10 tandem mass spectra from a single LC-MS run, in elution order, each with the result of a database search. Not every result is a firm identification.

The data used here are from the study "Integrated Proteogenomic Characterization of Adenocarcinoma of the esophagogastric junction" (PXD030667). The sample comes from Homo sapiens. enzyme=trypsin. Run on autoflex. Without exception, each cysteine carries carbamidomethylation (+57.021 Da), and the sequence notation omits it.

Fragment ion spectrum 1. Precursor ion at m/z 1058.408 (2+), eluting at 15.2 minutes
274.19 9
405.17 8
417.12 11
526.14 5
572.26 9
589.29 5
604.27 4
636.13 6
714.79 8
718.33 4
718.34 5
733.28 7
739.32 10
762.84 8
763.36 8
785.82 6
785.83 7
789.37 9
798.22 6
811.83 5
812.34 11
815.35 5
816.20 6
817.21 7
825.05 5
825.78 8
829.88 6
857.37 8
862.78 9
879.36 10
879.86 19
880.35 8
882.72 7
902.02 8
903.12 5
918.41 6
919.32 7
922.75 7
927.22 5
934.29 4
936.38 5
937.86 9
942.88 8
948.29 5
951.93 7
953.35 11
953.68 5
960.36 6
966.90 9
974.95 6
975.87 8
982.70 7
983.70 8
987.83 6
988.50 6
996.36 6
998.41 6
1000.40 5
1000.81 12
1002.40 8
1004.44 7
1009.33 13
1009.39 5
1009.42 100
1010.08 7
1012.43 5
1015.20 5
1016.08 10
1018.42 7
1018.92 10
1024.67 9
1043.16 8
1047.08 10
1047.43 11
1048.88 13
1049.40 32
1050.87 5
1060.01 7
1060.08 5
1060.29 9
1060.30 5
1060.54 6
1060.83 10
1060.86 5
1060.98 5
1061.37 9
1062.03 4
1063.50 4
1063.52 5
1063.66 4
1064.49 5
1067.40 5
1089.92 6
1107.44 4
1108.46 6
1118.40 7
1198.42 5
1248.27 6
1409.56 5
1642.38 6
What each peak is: 274.19 y_2 +VR; 589.29 y_5 +EGE; 718.34 y_6 +E; 789.37 y_7 +A; 918.41 y_8 +E; 785.83 y_14 2+; 936.38 y_17 2+ +DGE; 417.12 b_4; 1198.42 b_11; 572.26 y_5-NH3; 1067.40 y_9-H2O; 1409.56 y_12-NH3; 829.88 y_16-H3PO4 2+; 951.93 y_18-H3PO4 2+; 1009.42 precursor-H3PO4 2+; 1049.40 precursor-H2O 2+
What it could be:
1) DEDGESGGQRS(ph)EAEEGEVR - 0.80
2) DEDGES(ph)GGQRSEAEEGEVR - 0.20
The fragments leave the site open.
Organism: Homo sapiens

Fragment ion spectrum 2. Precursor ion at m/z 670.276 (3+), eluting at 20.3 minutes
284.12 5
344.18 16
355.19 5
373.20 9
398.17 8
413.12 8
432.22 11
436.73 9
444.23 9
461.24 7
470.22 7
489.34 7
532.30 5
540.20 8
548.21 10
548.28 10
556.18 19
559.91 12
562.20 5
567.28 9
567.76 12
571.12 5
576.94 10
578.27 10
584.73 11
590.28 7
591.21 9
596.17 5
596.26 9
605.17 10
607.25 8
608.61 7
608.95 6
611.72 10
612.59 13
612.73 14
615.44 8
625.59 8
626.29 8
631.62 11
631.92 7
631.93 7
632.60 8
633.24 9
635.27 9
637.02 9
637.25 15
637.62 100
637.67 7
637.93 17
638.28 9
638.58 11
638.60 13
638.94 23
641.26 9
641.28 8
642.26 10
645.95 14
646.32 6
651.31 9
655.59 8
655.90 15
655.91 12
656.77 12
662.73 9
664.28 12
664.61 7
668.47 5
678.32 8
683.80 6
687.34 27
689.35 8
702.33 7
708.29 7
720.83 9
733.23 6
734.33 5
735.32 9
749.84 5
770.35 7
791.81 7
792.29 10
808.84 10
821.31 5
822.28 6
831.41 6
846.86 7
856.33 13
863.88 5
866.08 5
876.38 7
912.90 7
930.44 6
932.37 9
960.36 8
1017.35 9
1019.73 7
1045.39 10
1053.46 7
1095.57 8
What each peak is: 540.20 y_4; 637.25 y_5 +P; 708.29 y_6 +A; 596.26 y_10 2+; 791.81 y_13 2+ +HSS(ph); 856.33 y_14 2+ +E; 651.31 b_6; 735.32 b_13 2+; 863.88 y_15-H3PO4 2+; 642.26 b_11-H2O 2+; 637.62 precursor-H3PO4 3+; 664.28 precursor-H2O 3+; 664.61 precursor-NH3 3+
What it could be:
1) SPLEHSS(ph)PEKEAPS(ph)PEK - 0.95
Modifications: phosphorylation on S7 and phosphorylation on S14; Formula: C79H127N21O36P2; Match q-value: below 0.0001; Organism: Homo sapiens; Stretches of unproven order: S1-L3, H5-S6, P8-E11, S14-K17

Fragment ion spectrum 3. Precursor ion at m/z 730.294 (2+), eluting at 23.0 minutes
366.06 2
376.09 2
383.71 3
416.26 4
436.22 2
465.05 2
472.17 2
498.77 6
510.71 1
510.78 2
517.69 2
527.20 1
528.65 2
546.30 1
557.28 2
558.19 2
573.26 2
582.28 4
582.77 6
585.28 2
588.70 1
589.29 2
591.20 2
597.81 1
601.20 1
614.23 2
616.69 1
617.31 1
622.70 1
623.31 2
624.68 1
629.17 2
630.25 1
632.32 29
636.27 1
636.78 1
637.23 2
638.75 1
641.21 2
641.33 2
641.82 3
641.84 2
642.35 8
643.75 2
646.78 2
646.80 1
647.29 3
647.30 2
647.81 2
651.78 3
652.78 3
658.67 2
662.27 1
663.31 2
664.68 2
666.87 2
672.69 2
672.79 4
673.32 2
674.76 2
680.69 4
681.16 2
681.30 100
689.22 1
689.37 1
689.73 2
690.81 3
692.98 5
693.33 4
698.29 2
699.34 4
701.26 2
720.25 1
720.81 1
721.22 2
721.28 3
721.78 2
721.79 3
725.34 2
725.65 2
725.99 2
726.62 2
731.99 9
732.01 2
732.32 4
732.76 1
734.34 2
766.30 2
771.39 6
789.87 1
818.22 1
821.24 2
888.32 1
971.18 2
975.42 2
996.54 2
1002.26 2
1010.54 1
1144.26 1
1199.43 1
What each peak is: 416.26 y_3 +QLR; 642.35 y_5 +PE; 771.39 y_6 +E; 996.54 y_8 +PK; 498.77 y_8 2+; 582.28 y_9 2+ +S(ph); 646.80 y_10 2+ +E; 818.22 b_6; 573.26 y_9-H2O 2+; 597.81 y_10-H3PO4 2+; 366.06 b_3-H3PO4; 591.20 b_5-H3PO4; 720.25 b_6-H3PO4; 681.30 precursor-H3PO4 2+; 721.28 precursor-H2O 2+; 721.78 precursor-NH3 2+; 647.30 y_10 2+ isotope; 721.79 precursor-H2O 2+ isotope
What it could be:
1) S(ph)ES(ph)PKEPEQLR - 0.99
Modifications: phosphorylation on S1 and phosphorylation on S3; Formula: C54H92N16O27P2; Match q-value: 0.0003; Stretches of unproven order: P4-K5, P7-E8, Q9-R11

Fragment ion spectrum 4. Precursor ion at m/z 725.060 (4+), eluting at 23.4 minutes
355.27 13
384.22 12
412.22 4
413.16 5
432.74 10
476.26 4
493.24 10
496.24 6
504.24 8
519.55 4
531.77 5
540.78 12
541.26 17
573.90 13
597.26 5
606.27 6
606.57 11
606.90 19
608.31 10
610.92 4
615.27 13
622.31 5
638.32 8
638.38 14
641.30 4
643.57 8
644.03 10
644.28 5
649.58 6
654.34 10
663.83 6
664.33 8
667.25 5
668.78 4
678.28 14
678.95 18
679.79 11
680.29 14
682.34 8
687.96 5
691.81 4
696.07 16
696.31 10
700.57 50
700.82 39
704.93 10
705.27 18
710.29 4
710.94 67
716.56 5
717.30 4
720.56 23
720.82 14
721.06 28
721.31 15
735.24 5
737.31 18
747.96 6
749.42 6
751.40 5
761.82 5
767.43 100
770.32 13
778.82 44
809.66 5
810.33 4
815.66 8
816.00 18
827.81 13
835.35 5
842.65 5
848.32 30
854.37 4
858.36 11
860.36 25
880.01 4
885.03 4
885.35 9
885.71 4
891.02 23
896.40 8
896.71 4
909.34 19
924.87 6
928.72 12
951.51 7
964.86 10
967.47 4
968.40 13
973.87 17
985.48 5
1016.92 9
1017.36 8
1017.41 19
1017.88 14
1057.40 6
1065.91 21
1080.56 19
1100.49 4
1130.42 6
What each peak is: 504.24 y_4; 641.30 y_5 +H; 985.48 y_8 +TKD; 493.24 y_8 2+; 1100.49 y_9 +D; 615.27 y_10 2+ +E; 679.79 y_11 2+ +E; 737.31 y_12 2+ +D; 827.81 y_13 2+ +T(ph); 909.34 y_14 2+ +Y; 606.57 y_14 3+; 973.87 y_15 2+ +E; 649.58 y_15 3+; 1017.36 y_16 2+ +S; 1065.91 y_17 2+ +P; 710.94 y_17 3+; 1130.42 y_18 2+ +E; 848.32 y_21 3+ +PGE; 891.02 y_22 3+ +K; 928.72 y_23 3+ +L; 355.27 b_3 +LLK; 638.38 b_6 +PGE; 767.43 b_7 +E; 384.22 b_7 2+; 432.74 b_8 2+ +P; 951.51 b_9 +S; 476.26 b_9 2+; 1080.56 b_10 +E; 540.78 b_10 2+; 622.31 b_11 2+ +Y; 967.47 y_8-H2O; 606.27 y_10-H2O 2+; 778.82 y_13-H3PO4 2+; 860.36 y_14-H3PO4 2+; 924.87 y_15-H3PO4 2+; 964.86 y_15-H2O 2+; 968.40 y_16-H3PO4 2+; 1016.92 y_17-H3PO4 2+; 1057.40 y_17-NH3 2+; 749.42 b_7-H2O; 531.77 b_10-H2O 2+; 663.83 b_12-H3PO4 2+; 761.82 b_13-NH3 2+; 700.57 precursor-H3PO4 4+; 720.56 precursor-H2O 4+; 720.82 precursor-NH3 4+; 412.22 internal KPGE; 413.16 internal PGEE; 606.90 y_14 3+ isotope; 664.33 b_12-H3PO4 2+ isotope; 680.29 y_11 2+ isotope; 700.82 precursor-H3PO4 4+ isotope; 721.06 precursor-NH3 4+ isotope
What it could be:
1) LLKPGEEPSEYT(ph)DEEDTKDHNKQD - 0.99
Modifications: phosphorylation on T12; Formula: C118H182N31O52P; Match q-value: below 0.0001; Organism: Homo sapiens; Stretches of unproven order: P4-E6, T17-D19, N21-D24

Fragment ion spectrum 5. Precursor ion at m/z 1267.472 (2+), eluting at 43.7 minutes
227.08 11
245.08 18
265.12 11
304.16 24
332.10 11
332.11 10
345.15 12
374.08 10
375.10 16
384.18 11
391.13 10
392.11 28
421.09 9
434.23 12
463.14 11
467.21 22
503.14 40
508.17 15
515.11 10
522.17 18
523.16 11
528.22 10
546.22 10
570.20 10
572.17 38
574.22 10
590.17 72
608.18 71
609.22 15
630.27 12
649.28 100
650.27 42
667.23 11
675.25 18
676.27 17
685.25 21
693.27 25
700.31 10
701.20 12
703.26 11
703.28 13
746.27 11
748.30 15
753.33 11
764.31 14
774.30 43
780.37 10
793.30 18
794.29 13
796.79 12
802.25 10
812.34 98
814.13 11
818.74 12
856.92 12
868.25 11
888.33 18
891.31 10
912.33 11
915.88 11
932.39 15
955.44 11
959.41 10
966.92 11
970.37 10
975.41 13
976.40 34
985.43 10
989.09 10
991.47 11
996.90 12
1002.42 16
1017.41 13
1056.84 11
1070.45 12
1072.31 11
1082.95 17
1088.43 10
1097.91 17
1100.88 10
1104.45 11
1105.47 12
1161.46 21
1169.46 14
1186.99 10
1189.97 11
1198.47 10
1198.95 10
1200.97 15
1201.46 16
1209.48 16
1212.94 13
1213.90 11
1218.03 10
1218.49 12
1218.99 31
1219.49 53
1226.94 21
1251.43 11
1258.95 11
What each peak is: 304.16 y_2 +ER; 649.28 y_5 +SEE; 812.34 y_6 +Y; 975.41 y_7 +Y; 1104.45 y_8 +E; 1219.49 y_9 +D; 392.11 b_3 +EM(ox)D; 608.18 b_5 +ES; 1201.46 y_9-H2O; 503.14 b_4-H2O; 590.17 b_5-H2O; 703.26 b_6-H2O; 774.30 b_7-H2O; 888.33 b_8-H2O; 955.44 b_9-CH4SO; 1002.42 b_9-NH3; 1218.49 precursor-H3PO4 2+; 1258.95 precursor-NH3 2+; 1218.99 precursor-H3PO4 2+ isotope
What it could be:
1) EM(ox)DESLANLS(ph)EDEYYSEEER - 0.85
2) another sequence or form - 0.15
Modifications: oxidation on M2 and phosphorylation on S10; Formula: C100H149N24O49PS; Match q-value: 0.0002; Organism: Homo sapiens; Stretches of unproven order: E1-D3, E4-S5, L6-E11, S16-E18, E19-R20

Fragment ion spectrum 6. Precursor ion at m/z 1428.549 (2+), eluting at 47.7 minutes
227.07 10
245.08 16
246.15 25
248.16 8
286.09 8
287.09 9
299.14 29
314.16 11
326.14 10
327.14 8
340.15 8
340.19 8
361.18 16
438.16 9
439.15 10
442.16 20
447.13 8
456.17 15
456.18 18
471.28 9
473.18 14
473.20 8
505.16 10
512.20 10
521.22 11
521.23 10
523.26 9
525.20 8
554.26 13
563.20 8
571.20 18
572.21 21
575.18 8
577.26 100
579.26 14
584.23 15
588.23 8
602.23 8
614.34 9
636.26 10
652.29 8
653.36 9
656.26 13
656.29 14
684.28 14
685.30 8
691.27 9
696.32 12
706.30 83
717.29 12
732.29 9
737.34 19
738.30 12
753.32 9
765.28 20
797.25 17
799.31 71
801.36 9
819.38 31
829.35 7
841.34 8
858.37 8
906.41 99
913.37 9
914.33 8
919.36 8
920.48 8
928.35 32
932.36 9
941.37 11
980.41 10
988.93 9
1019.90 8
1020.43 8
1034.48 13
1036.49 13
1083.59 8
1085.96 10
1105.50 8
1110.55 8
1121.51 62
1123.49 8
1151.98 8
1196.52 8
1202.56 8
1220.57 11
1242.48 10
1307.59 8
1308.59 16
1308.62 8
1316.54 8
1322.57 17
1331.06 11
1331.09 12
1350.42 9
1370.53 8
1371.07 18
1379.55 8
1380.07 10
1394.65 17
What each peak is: 361.18 y_3 +DAR; 577.26 y_5 +SE; 706.30 y_6 +E; 819.38 y_7 +L; 906.41 y_8 +S; 1034.48 y_9 +Q; 1121.51 y_10 +S; 1220.57 y_11 +V; 1307.59 y_12 +S; 1394.65 y_13 +S; 327.14 b_2 +YY; 456.17 b_3 +E; 571.20 b_4 +D; 684.28 b_5 +L; 799.31 b_6 +D; 928.35 b_7 +E; 473.20 y_4-NH3; 801.36 y_7-H2O; 1202.56 y_11-H2O; 980.41 y_18-H3PO4 2+; 1151.98 y_21-H3PO4 2+; 438.16 b_3-H2O; 299.14 a_2; 656.29 a_5; 1379.55 precursor-H3PO4 2+; 227.07 internal ED-H2O; 245.08 internal ED; 473.18 internal EDLD
What it could be:
1) YYEDLDEVS(ph)S(ph)TSSVSQSLESEDAR - 0.45
2) YYEDLDEVS(ph)ST(ph)SSVSQSLESEDAR - 0.20
3) YYEDLDEVSS(ph)T(ph)SSVSQSLESEDAR - 0.20
4) another sequence or form - 0.15
The fragments leave the site open.
Organism: Homo sapiens

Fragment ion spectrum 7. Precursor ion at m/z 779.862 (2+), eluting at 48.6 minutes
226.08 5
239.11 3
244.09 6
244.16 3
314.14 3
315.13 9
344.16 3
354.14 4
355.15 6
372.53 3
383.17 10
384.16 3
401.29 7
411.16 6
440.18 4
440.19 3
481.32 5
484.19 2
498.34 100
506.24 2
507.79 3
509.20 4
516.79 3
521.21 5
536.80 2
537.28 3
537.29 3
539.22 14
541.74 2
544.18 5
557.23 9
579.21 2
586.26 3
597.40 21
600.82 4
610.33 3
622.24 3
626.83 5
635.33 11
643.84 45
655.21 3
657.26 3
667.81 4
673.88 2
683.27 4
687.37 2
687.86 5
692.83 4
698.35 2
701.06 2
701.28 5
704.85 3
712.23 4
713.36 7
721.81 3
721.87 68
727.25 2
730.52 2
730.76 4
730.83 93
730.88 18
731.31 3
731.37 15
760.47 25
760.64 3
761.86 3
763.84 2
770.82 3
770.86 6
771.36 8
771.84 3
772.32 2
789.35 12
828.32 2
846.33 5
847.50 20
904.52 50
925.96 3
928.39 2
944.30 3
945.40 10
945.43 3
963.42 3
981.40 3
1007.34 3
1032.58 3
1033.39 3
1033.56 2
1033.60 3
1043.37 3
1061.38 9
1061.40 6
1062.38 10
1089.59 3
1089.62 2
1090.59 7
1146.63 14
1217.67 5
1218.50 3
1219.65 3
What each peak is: 401.29 y_3 +LLR; 498.34 y_4 +P; 597.40 y_5 +V; 760.47 y_6 +Y; 847.50 y_7 +S; 904.52 y_8 +G; 1032.58 y_9 +Q; 516.79 y_9 2+; 1089.59 y_10 +G; 1146.63 y_11 +G; 1217.67 y_12 +A; 692.83 y_13 2+ +S(ph); 655.21 b_7; 712.23 b_8 +G; 1061.40 b_11 +SYV; 481.32 y_4-NH3; 507.79 y_9-H2O 2+; 536.80 y_10-NH3 2+; 600.82 y_12-NH3 2+; 643.84 y_13-H3PO4 2+; 687.37 y_14-H3PO4 2+; 244.09 b_3-H3PO4; 315.13 b_4-H3PO4; 557.23 b_7-H3PO4; 701.28 b_9-H3PO4; 944.30 b_10-H2O; 963.42 b_11-H3PO4; 1043.37 b_11-H2O; 1033.39 a_11; 730.88 precursor-H3PO4 2+; 770.86 precursor-H2O 2+; 771.36 precursor-NH3 2+; 314.14 internal AGGQ
What it could be:
1) SSS(ph)AGGQGSYVPLLR - 0.90
2) S(ph)SSAGGQGSYVPLLR - 0.05
The fragments leave the site open.
Modifications: phosphorylation on S3; Formula: C63H104N19O25P; Organism: Homo sapiens; Stretches of unproven order: L13-R15

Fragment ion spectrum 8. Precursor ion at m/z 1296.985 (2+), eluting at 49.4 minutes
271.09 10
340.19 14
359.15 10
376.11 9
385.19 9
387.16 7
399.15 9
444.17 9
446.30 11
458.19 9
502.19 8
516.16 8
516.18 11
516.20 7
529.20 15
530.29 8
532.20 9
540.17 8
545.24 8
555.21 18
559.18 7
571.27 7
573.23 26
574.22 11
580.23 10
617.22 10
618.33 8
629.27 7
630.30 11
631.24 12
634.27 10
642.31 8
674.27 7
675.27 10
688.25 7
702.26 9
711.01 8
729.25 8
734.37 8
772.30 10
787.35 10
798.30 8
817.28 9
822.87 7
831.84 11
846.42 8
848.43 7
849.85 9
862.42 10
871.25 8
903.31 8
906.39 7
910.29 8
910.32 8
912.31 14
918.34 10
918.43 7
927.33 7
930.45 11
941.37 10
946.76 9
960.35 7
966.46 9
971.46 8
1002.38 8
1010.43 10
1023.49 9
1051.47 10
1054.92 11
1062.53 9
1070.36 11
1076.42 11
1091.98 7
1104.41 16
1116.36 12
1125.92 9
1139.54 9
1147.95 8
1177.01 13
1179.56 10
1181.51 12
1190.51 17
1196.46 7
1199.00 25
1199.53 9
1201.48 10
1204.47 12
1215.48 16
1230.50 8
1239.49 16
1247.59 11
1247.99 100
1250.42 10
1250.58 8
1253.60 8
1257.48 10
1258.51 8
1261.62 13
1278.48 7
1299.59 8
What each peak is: 910.29 y_7; 387.16 b_4; 573.23 b_5 +W; 702.26 b_6 +E; 817.28 b_7 +D; 1258.51 b_11; 530.29 y_5-H3PO4; 1002.38 y_16-NH3 2+; 1054.92 y_17-H3PO4 2+; 1147.95 y_19-H3PO4 2+; 555.21 b_5-H2O; 927.33 b_8-H2O; 359.15 a_4; 674.27 a_6; 1247.99 precursor-H3PO4 2+
What it could be:
1) AEGEWEDQEALDYFS(ph)DKES(ph)GK - 0.65
2) AEGEWEDQEALDY(ph)FSDKES(ph)GK - 0.20
The fragments leave the site open.
Organism: Homo sapiens

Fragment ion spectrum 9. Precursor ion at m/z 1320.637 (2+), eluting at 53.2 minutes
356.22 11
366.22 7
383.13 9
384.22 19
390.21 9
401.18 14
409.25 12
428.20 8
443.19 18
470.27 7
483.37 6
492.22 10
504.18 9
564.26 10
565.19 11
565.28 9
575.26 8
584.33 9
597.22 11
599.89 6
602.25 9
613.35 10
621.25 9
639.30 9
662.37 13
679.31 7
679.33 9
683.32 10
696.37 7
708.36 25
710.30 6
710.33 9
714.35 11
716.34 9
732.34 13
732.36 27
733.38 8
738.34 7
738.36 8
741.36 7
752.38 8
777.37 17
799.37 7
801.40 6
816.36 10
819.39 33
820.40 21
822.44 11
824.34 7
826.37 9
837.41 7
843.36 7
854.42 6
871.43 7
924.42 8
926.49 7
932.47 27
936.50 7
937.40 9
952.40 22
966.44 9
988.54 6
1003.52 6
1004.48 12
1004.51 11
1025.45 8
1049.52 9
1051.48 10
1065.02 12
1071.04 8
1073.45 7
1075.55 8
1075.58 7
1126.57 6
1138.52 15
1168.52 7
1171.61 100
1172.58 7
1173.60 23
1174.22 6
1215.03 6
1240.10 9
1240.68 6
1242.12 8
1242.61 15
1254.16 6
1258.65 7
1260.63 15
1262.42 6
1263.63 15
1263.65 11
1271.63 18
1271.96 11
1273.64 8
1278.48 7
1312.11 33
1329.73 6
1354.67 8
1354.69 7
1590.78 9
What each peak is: 390.21 y_3 +SQR; 564.26 y_5 +SS; 732.36 y_7 +PA; 819.39 y_8 +S; 932.47 y_9 +L; 1003.52 y_10 +A; 1171.61 y_12 +PA; 1258.65 y_13 +S; 383.13 b_3 +KSS(ph); 597.22 b_5 +VD; 710.30 b_6 +L; 824.34 b_7 +N; 952.40 b_8 +Q; 1051.48 b_9 +V; 1138.52 b_10 +S; 714.35 y_7-H2O; 801.40 y_8-H2O; 1354.69 y_14-NH3; 1071.04 y_21-H2O 2+; 384.22 b_4-H3PO4; 854.42 b_8-H3PO4; 683.32 b_12-NH3 2+; 924.42 a_8; 1271.63 precursor-H3PO4 2+; 1312.11 precursor-NH3 2+
What it could be:
1) KSS(ph)VDLNQVSMLSPAALSPASSSQR - 0.50
2) KS(ph)SVDLNQVSMLSPAALSPASSSQR - 0.50
The fragments leave the site open.
Organism: Homo sapiens

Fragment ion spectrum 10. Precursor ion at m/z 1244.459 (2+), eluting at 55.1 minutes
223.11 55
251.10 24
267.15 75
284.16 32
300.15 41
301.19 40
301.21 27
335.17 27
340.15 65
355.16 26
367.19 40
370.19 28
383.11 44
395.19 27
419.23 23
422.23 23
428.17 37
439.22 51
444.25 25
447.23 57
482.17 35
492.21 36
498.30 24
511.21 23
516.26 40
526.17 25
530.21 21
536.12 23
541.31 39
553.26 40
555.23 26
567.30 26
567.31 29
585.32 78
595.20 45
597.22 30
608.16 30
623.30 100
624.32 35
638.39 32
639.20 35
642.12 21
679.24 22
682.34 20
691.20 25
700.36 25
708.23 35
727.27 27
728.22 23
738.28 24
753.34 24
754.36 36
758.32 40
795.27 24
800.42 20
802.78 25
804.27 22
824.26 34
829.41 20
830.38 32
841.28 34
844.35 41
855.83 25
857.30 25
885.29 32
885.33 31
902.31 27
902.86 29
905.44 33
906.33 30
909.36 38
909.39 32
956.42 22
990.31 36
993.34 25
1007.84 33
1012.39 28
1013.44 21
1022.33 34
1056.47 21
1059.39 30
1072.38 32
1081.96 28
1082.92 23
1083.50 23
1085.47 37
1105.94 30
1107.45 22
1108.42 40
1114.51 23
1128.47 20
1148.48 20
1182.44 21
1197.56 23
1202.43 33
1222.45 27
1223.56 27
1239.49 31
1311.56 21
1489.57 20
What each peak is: 340.15 y_3 +YSA; 439.22 y_4 +V; 623.30 y_6 +PS; 585.32 b_6; 700.36 b_7 +D; 829.41 b_8 +E; 567.31 b_6-H2O; 682.34 b_7-H2O; 1013.44 b_10-H3PO4; 1128.47 b_11-H3PO4
What it could be:
1) SVIEGVDEDS(ph)DIS(ph)DDEPSVYSA - 0.90
Modifications: phosphorylation on S10 and phosphorylation on S13; Formula: C96H148N22O51P2; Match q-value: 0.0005; Organism: Homo sapiens; Stretches of unproven order: S1-V6, D9-E16, P17-S18, Y20-A22